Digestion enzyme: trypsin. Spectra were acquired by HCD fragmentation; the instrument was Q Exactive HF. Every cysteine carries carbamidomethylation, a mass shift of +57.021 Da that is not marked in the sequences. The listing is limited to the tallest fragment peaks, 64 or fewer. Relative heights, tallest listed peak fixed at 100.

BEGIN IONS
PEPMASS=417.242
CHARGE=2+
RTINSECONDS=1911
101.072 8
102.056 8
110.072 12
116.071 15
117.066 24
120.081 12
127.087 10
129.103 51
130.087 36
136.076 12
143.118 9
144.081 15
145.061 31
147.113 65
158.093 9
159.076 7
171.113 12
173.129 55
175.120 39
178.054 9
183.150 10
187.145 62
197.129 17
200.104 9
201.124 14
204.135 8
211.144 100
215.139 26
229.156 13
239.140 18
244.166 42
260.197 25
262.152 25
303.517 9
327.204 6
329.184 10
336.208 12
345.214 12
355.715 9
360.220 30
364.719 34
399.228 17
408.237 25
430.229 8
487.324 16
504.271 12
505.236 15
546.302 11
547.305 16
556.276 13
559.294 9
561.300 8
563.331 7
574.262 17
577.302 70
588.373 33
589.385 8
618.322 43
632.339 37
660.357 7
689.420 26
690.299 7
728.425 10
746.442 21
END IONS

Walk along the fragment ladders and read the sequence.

The 2+ precursor ion, m/z 417.242, has neutral mass 832.469 Da.

Start at 19.018 (water plus a proton) and follow the y series from the C-terminus:
y1 147.113: +128.095 = K
y2 260.197: +113.084 = L/I
y4 487.324: +227.127 = a mass that would fit A + R, or L/I + N, or Q + V
y5 588.373: +101.049 = T
y6 689.420: +101.047 = T
y7 746.442: +57.022 = G
How far from the last y ion to MH+? 87.03 = S

That gives SGTT[227.127 Da]LK; these steps do not settle the rest. Leu and Ile weigh the same, so both are written L.

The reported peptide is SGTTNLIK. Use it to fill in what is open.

- NL: calculated 227.127, observed 227.127
The whole peptide comes to 832.465 Da, against 832.469 measured.

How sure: 99%
Peak annotations: a2+ = 117.066 | y1-H2O+ = 129.103 | y1-NH3+ = 130.087 | b2+ = 145.061 | y1+ = 147.113 | y4++ = 244.166 | y2+ = 260.197 | internal-TNL = 329.184 | y6-H2O++ = 336.208 | y6++ = 345.214 | y7-H2O++ = 364.719 | precursor-H2O++ = 408.237 | internal-TTNL = 430.229 | y4+ = 487.324 | b6-H2O+ = 556.276 | y5+ = 588.373 | y6+ = 689.420 | y7-H2O+ = 728.425 | y7+ = 746.442